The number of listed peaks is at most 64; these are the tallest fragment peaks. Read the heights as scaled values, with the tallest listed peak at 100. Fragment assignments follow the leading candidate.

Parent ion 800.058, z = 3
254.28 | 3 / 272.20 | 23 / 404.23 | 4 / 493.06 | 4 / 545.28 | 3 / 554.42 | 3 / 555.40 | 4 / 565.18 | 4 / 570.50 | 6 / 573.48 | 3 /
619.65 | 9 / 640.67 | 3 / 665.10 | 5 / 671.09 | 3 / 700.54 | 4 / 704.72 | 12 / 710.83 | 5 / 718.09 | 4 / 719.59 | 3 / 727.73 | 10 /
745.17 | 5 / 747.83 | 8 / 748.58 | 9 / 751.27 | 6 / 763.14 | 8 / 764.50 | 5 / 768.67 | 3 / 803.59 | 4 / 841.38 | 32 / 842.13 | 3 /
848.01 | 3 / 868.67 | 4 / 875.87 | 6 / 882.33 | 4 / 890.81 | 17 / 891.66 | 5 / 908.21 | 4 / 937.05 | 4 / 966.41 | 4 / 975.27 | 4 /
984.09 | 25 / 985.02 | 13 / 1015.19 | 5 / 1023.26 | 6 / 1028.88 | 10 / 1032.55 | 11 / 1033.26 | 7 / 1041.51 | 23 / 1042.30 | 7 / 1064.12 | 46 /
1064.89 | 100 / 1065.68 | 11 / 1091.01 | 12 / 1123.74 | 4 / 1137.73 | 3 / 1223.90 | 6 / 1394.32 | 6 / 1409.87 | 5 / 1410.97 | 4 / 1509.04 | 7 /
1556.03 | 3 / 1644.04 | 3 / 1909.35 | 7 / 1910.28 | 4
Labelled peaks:
y13++	704.72
y16++ +SVS	841.38
y18 +EV	1909.35
y20++ +DG	1041.51
y21++ +V	1091.01
y21+++	727.73
b6	619.65
b15	1509.04
b21++	1064.12
b7-H2O	700.54
y8 or y17++	890.81
y18 isotope	1910.28
Assignment: AM(ox)VDGEVSVSPLAVHHGHATDPR
Reliability: 90%
Monoisotopic mass: 2397.1495 Da
Intensity explained: 31%
Protein match: 5'-nucleotidase SurE (surE, A0A8T5CGC0)
Neutral mass: 2397.152 Da
Order not shown by the fragments: A1-M2, D4-G5, S8-S10, P11-H15, H16-D21, P22-R23

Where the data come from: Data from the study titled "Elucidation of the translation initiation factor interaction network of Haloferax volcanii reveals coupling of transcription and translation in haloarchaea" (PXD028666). The sample under study is from Haloferax volcanii. The sample: material: cytoplasmic extract, nickel affinity eluate; extract: His6-tag co-affinity isolation, tryptic digest. The digesting enzyme was trypsin. Measured on LTQ Orbitrap Velos (CID). Fragments were measured at unit resolution, so match them within 0.5 m/z.